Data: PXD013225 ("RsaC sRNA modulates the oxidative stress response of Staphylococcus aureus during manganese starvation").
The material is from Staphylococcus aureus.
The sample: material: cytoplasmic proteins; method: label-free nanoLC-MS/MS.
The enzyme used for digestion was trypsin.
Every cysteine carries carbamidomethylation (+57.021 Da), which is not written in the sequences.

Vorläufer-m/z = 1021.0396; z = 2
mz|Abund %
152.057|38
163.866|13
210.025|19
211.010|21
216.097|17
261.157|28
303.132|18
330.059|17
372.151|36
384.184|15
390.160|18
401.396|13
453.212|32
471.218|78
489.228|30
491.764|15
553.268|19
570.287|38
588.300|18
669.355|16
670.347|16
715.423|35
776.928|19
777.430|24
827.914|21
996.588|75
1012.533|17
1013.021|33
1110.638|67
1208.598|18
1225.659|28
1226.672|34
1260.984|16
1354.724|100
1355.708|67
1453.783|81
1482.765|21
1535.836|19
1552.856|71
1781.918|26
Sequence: TNSSVVVEDNPAIRGQINK (prob. 99%)
PTMs: none; Monoisotopic mass: 2040.0600 Da; Precursor error: +2.3 ppm; Matched intensity: 70%; Bond coverage: 12 of 18; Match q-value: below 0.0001; From protein: Large ribosomal subunit protein uL30 (rpmD, P0A0F9); Observed mass: 2040.065 Da; Order taken from the database: T1-N2, P11-I13, G15-I17, N18-K19
Labelled peaks:
y2 261.157
y6 715.423
y9 996.588
y10 1110.638
y11 1225.659
y12 1354.724
y13 1453.783
y14 1552.856
y14²⁺ 776.928
b2 216.097
b3 303.132
b4 390.160
b5 489.228
b6 588.300
b14 1482.765
y14-NH3 1535.836
b4-H2O 372.151
b5-H2O 471.218
b6-H2O 570.287
b7-H2O 669.355
b7-NH3 670.347
p-NH3²⁺ 1012.533
y14²⁺ 13C 777.430
y11 13C 1226.672